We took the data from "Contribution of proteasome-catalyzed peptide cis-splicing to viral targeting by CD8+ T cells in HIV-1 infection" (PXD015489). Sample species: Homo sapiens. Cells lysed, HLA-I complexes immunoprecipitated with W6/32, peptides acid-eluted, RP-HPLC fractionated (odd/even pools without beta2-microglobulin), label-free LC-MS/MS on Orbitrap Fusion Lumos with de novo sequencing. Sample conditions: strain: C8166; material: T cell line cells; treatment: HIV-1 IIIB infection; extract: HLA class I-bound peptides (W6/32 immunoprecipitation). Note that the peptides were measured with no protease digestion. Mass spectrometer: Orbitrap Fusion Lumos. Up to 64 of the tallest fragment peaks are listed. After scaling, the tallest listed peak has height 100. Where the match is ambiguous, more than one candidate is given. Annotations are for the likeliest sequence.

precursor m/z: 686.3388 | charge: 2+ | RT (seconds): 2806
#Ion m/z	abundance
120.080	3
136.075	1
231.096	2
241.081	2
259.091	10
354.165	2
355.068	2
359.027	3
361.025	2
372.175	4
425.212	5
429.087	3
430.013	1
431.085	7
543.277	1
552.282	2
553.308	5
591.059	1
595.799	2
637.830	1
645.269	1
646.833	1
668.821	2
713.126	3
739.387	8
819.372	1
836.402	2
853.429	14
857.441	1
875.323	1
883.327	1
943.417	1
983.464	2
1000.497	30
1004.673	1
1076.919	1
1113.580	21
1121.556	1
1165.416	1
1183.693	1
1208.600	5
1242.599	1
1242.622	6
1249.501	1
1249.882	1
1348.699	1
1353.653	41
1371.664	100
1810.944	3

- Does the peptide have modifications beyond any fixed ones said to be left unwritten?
  Negative.

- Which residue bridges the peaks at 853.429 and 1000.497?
  Peak-to-peak difference 147.068; matches phenylalanine (F), residue mass 147.068.

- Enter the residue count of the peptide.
  A total of 10 residues.

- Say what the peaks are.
  120.08 = immonium F; 136.08 = immonium Y; 231.10 = a2; 241.08 = b2-H2O; 259.09 = b2; 354.17 = b3-H2O; 372.18 = b3; 425.21 = y3; 543.28 = b8-H2O(2+); 552.28 = b8(2+); 553.31 = y4; 595.80 = b9(2+); 739.39 = y5; 836.40 = y6-NH3; 853.43 = y6; 983.46 = y7-NH3; 1000.50 = y7; 1113.58 = y8; 1242.62 = y9; 1371.66 = p

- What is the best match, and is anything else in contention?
  EEIFNWKRSY, very high, 99%

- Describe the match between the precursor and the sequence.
  Theoretical m/z = 686.3382, thus error = +0.8 ppm.